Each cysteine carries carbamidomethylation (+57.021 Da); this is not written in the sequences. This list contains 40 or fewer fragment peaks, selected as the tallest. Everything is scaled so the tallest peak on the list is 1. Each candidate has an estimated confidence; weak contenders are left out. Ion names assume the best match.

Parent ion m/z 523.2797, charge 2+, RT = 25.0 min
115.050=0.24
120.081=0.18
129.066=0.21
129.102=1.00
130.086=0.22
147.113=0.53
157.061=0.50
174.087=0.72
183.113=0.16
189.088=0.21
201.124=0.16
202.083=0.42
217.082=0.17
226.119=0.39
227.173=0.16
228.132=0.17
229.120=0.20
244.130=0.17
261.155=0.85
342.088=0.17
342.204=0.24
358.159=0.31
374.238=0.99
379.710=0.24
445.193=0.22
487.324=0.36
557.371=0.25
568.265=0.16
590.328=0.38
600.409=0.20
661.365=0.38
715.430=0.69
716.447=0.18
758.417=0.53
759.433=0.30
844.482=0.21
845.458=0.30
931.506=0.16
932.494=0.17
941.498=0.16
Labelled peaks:
147.113  y_1 +K
261.155  y_2 +N
374.238  y_3 +L
487.324  y_4 +I
600.409  y_5 +L
715.430  y_6 +D
844.482  y_7 +E
931.506  y_8 +S
202.083  b_2 +NS
129.102  y_1-H2O
130.086  y_1-NH3
244.130  y_2-NH3
174.087  a_2
189.088  int. SE-CO
201.124  int. DL-CO
217.082  int. SE
227.173  int. LI
228.132  int. LN
229.120  int. DL
342.204  int. DLI
358.159  int. EDL
445.193  int. SEDL
Top candidate: NSEDLILNK - very strong
Monoisotopic mass: 1044.5451 Da
Precursor mass error: -0.3 ppm
Order not fixed by the main ion series: none

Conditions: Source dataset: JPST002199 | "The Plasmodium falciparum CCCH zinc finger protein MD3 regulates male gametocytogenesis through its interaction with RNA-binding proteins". The study asks how the CCCH zinc finger protein MD3 controls male gametocyte development in Plasmodium falciparum. Proximity labelling (BioID) of MD3 in gametocytes, followed by mass spectrometry of the biotinylated proteins, was used to map its interaction network. The proteins underwent trypsin digestion. Fragmentation by HCD.